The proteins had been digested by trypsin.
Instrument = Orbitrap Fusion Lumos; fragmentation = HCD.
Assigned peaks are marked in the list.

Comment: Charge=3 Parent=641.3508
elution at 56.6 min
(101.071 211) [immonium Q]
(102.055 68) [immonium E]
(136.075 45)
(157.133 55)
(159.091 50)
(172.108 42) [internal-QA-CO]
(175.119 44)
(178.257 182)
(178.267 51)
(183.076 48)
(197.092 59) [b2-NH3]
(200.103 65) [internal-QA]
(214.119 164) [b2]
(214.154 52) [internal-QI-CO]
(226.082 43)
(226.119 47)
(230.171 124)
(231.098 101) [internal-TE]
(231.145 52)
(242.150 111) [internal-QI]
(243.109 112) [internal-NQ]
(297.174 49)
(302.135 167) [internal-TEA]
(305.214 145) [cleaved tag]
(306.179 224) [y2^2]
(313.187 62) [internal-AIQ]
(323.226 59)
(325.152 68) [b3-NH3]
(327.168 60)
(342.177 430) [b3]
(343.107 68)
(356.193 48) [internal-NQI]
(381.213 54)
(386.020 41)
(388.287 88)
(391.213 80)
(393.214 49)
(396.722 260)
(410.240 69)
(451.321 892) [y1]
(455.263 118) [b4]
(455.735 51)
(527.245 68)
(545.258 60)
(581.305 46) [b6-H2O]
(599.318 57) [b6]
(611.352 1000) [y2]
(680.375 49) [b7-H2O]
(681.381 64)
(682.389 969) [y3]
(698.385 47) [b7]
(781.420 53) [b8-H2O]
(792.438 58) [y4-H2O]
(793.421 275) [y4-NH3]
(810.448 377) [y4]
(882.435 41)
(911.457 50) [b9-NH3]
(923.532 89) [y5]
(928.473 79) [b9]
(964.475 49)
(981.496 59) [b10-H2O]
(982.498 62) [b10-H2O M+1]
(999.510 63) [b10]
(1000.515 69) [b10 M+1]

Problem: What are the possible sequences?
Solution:
1. VNQIGSVTEAIQAC[+57.0215]K[+304.2071] [very high, 99%]

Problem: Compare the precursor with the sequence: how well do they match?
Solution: Expected m/z 641.3494; deviation +2.2 ppm.

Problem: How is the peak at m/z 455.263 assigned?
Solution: m/z 455.263 is due to b4, that is, the first 4 residues (VNQI), charge 1+.

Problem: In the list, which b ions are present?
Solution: b2, b3, b4, b6, b7, b9 and b10.

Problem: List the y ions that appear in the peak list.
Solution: y1, y2, y3, y4 and y5.